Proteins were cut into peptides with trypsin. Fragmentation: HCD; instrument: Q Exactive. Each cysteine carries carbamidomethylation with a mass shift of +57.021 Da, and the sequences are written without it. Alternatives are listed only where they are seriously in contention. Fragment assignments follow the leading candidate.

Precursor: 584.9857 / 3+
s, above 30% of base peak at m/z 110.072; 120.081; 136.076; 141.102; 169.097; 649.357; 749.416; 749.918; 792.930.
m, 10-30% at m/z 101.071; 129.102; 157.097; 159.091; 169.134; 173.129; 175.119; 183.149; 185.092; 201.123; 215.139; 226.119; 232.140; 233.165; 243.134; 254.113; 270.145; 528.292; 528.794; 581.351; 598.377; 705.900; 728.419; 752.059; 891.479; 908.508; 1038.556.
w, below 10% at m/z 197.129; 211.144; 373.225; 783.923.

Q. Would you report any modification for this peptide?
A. The answer is no.

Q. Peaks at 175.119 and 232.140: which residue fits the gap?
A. Here the gap is 57.021, a match for glycine (G) with its residue mass of 57.021.

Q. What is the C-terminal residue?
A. Arginine, R.

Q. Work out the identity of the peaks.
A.
m/z 120.081: F immonium
m/z 136.076: Y immonium
m/z 141.102: a2
m/z 157.097: internal PS-28
m/z 169.097: b2
m/z 173.129: internal SL-28
m/z 175.119: y1
m/z 183.149: internal PI-28
m/z 185.092: internal PS
m/z 201.123: internal SL
m/z 211.144: internal PI
m/z 215.139: internal LE-28
m/z 232.140: y2
m/z 243.134: internal LE
m/z 373.225: y6^2
m/z 528.292: y8^2
m/z 528.794: y8^2 iso1
m/z 581.351: y5-17
m/z 598.377: y5
m/z 649.357: y10^2
m/z 705.900: y11^2
m/z 728.419: y6-17
m/z 749.416: y12^2
m/z 749.918: y12^2 iso1
m/z 783.923: y13-18^2
m/z 792.930: y13^2
m/z 891.479: y7-17
m/z 908.508: y7
m/z 1038.556: y8-17

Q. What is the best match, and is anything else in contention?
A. APSSLELFYFPIRGR
Confidence: 99%
Lower-ranked matches: -

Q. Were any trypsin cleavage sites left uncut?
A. The peptide has 1, after R13.